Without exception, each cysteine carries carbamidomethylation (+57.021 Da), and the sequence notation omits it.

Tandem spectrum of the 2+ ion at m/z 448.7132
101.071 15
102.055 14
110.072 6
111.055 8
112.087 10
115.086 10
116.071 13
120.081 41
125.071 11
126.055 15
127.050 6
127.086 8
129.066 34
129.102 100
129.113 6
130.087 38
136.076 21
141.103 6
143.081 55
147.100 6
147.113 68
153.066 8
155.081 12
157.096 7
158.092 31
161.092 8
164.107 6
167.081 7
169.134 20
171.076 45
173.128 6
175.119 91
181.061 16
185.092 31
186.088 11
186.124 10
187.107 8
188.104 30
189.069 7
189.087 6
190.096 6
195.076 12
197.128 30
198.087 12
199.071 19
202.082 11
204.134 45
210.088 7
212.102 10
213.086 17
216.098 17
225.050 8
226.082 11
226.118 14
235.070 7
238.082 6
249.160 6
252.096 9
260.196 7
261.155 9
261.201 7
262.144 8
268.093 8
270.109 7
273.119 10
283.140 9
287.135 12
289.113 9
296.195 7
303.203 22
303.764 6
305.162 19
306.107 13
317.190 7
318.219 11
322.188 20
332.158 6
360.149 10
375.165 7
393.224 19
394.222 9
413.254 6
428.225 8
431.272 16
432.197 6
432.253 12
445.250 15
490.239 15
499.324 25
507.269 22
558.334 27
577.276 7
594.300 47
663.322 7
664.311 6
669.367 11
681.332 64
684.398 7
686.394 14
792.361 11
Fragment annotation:
y(1) +R: 175.119
y(2) +F: 322.188
y(3) +A: 393.224
y(4) +N: 507.269
y(5) +S: 594.300
y(6) +S: 681.332
b(2) +NT: 216.098
y(1)-NH3: 158.092
y(2)-NH3: 305.162
y(4)-NH3: 490.239
y(5)-NH3: 577.276
y(6)-H2O: 663.322
y(6)-NH3: 664.311
b(2)-H2O: 198.087
b(2)-NH3: 199.071
a(2): 188.104
SNA internal: 273.119
SSN internal: 289.113
SSNA internal: 360.149
immonium R-NH3: 112.087
immonium F: 120.081
immonium R: 129.113
Best hit: NTSSNAFR
Match confidence: 99%
Formula: C36H57N13O14
Calculated mass: 895.4148 Da
Matched intensity: 31%
Bond coverage: 6 of 7
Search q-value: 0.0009
From protein: Actin-related protein 2/3 complex subunit 5 (Arpc5, Q9VQD8)
Protein positions: 4-11
Organism: Drosophila melanogaster
Observed mass: 895.412 Da

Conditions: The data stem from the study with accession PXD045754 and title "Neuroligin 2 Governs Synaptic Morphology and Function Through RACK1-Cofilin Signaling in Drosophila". Species of origin: Drosophila melanogaster. Recorded for this sample: extract: affinity pull-down. Enzyme: trypsin. Acquisition: HCD on Q Exactive.